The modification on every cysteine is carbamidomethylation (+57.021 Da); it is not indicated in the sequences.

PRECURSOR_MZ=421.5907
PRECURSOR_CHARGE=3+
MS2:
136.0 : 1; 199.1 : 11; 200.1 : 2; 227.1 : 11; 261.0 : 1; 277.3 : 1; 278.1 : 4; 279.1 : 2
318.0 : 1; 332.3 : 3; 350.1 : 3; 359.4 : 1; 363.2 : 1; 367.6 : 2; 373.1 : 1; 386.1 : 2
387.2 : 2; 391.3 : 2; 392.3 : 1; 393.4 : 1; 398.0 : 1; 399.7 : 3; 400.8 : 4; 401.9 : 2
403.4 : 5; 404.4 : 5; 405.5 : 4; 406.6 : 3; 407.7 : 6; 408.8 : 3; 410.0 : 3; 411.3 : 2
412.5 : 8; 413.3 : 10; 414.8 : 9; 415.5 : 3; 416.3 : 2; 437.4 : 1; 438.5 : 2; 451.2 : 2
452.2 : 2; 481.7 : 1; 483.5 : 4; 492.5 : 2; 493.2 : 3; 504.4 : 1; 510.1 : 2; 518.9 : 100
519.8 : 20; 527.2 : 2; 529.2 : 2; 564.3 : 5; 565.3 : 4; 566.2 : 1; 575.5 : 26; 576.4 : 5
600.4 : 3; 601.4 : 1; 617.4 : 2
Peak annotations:
199.1 → a2
227.1 → b2
332.3 → b6(2+)
483.5 → y8(2+)
518.9 → y9(2+)
564.3 → b5
575.5 → y10(2+)
600.4 → y5
601.4 → y5+i
Leading candidate: ILAEHVALQLR (prob. 99%)
PTMs: none
Calculated mass: 1261.7507 Da
Mass error: -0.3 ppm
Matched intensity: 52%
Bonds covered: 5 of 10
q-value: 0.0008
Observed mass: 1261.750 Da
Order taken from the database: E4-H5, A7-R11

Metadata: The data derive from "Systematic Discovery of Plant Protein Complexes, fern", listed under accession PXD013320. The analysed material came from Ceratopteris richardii. Sample details: run type: fraction series; material: frond extract; extract: native extract, size exclusion chromatography. Proteins were cut into peptides with trypsin. The measurements were made on Orbitrap Fusion. Fragment m/z values are accurate only to about 0.5.